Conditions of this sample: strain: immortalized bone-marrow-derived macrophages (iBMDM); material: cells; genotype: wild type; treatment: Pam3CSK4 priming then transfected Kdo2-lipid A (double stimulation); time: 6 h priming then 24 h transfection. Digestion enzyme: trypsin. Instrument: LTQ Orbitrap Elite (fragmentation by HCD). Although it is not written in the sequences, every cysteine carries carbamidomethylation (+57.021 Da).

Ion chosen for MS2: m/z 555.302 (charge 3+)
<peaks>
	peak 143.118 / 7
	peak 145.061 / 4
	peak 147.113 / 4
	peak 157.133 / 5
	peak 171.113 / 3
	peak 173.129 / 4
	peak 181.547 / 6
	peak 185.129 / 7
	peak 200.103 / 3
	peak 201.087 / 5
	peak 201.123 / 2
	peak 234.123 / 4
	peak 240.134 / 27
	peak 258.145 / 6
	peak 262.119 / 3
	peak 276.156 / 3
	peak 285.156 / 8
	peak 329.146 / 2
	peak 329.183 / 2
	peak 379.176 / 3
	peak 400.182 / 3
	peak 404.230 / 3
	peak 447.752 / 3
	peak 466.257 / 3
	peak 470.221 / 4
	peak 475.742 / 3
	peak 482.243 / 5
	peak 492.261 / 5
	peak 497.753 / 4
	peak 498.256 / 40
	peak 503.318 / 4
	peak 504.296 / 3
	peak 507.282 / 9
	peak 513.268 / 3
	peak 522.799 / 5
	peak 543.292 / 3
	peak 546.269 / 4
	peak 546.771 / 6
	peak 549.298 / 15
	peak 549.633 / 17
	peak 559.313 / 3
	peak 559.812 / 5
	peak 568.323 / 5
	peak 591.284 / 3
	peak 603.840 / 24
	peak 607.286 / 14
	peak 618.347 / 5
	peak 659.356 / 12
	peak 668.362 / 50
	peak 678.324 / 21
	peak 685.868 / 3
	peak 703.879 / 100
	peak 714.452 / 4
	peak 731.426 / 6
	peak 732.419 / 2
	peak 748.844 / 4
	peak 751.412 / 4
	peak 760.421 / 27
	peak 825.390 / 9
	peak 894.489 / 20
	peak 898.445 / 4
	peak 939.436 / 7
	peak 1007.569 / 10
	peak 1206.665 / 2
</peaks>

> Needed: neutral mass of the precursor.
M = (m/z − 1.00728) × 3 = 1662.884 Da.

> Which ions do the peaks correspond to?
y12++ (703.879) | y11++ (668.362) | y13++ (760.421) | b3-H2O+ (240.134) | y10++ (603.840) | y7+ (894.489) | p-NH3+++ (549.633) | p-H2O+++ (549.298) | y11-H2O++ (659.356) | y8+ (1007.569) | y13+++ (507.282) | internal-LA (185.129) | y6+ (731.426) | b3+ (258.145) | y9-NH3++ (559.812) | internal-LA-CO (157.133) | y5+ (618.347) | y9++ (568.323) | internal-AE (201.087) | y13-H2O++ (751.412) | y4+ (503.318) | internal-SL-CO (173.129) | y1+ (147.113) | b2+ (145.061) | internal-AEAQ (400.182) | y8++ (504.296) | y9-H2O++ (559.313) | y7++ (447.752) | internal-AQ (200.103) | b13-H2O++ (685.868) | y2+ (276.156) | y10+ (1206.665) | internal-SL (201.123) | internal-EAQ (329.146) | b4+ (329.183)

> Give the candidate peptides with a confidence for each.
* GSLAEAQIYLDKVEK	confident